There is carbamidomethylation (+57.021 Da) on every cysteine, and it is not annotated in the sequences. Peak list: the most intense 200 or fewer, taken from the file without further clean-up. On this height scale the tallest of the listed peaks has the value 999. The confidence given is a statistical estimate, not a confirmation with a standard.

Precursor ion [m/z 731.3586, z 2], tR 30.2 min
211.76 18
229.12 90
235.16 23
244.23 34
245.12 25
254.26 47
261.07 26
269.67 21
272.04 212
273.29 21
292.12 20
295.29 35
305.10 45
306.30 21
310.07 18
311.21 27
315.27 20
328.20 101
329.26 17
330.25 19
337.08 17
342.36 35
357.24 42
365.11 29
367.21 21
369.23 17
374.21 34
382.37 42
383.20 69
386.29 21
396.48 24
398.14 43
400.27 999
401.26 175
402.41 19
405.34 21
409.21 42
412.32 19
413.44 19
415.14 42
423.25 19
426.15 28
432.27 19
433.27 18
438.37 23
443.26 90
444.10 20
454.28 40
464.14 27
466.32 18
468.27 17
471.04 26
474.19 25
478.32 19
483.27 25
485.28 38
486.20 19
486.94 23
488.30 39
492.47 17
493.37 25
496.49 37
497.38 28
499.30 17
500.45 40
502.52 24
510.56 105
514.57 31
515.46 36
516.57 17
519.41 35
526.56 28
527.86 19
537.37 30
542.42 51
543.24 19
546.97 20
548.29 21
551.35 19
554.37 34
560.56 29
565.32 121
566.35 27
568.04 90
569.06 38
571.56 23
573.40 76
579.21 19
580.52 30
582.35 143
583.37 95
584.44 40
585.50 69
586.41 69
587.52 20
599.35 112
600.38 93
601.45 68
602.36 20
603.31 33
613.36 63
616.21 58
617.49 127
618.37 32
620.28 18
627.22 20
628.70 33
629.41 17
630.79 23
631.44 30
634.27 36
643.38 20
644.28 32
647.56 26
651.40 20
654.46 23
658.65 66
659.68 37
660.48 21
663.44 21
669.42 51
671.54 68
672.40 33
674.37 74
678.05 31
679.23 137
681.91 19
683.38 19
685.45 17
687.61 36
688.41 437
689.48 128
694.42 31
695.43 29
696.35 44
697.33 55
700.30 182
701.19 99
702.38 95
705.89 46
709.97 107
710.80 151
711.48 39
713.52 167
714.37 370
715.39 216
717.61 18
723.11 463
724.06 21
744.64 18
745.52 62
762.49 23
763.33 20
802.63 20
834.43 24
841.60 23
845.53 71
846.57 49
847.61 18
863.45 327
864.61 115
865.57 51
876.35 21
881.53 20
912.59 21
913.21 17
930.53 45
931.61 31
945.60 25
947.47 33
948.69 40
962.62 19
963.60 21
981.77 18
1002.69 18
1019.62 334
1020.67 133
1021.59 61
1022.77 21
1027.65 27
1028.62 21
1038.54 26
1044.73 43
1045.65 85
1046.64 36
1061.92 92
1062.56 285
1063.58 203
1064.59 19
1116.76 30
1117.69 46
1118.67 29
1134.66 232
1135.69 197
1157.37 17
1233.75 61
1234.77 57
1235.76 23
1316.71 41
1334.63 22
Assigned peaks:
y3 400.27
y5 586.41
y6 700.30
y7 863.45
y9 1019.62
y9²⁺ 510.56
y10 1134.66
y10²⁺ 568.04
y11 1233.75
y11²⁺ 617.49
b2 229.12
b3 328.20
b4 443.26
b6 599.35
b7 762.49
b8 876.35
b9 947.47
b10 1062.56
y3-H2O 382.37
y7-H2O 845.53
b3-NH3 311.21
b4-NH3 426.15
b5-NH3 483.27
b6-NH3 582.35
y3+i 401.26
b4+i 444.10
y5+i 587.52
y6+i 701.19
y7+i 864.61
y9+i 1020.67
b10+i 1063.58
y10+i 1135.69
y11+i 1234.77
Ranked matches:
1. NNVDGVYNADPRK (99%)
Modified residues: none; Molecular formula: C61H96N20O22; Theoretical neutral mass: 1460.7008 Da; Cleavages seen: 8 of 12; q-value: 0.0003; Taxon: Bacillus subtilis; Observed mass: 1460.703 Da; Residues whose order the peaks leave open: G5-V6, P11-K13

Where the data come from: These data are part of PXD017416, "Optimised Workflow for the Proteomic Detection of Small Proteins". organism=Bacillus subtilis subsp. subtilis str. 168. The sample: strain: 168 trp+; material: cells; extract: Lys-C digest; method: LTQ Orbitrap Elite, CID. Fragmentation technique: CID. Fragments were measured at unit resolution, so match them within 0.5 m/z.